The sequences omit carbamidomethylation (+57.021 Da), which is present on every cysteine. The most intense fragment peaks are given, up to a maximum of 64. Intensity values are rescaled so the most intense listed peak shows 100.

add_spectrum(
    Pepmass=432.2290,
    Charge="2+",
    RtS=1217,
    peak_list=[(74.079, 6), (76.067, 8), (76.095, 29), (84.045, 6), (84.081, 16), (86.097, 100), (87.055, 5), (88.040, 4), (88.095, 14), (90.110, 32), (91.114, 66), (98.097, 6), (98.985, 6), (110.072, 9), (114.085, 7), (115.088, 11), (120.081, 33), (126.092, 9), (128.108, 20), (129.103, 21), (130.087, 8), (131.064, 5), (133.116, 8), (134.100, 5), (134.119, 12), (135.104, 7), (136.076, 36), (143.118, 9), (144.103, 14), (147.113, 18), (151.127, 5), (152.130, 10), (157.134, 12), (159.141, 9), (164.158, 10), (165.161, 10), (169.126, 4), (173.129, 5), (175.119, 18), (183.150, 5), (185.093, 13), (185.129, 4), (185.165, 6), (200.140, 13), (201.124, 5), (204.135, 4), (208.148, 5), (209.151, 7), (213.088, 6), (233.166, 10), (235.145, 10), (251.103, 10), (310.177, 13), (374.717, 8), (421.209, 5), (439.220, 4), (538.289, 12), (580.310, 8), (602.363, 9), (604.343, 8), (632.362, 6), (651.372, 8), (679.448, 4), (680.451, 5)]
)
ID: DPLVEYK
Probability correct: 0.70
Other contenders: DPIVEYK (0.30)
Neutral mass: 862.443 Da
What each peak is for the first candidate:
86.097	Imm-L/I
136.076	Imm-Y
129.103	y1-H2O
147.113	y1
84.081	Imm-K-NH3
310.177	y2
185.093	a2
538.289	y4
130.087	y1-NH3
651.372	y5
374.717	y6++
84.045	Imm-E-H2O
213.088	b2
421.209	y3-H2O
88.040	a1
439.220	y3

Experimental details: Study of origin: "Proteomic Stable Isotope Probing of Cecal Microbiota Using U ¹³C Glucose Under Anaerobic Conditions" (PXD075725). Recorded for this sample: organism: mouse cecal microbiota; treatment: 100% U-13C glucose labelling; medium: deoxygenated M9 medium with 0.3 g/L sodium thioglycolate; setting: anaerobic incubation. Digest: trypsin. Mass spectrometer Orbitrap Fusion Lumos, fragmentation HCD.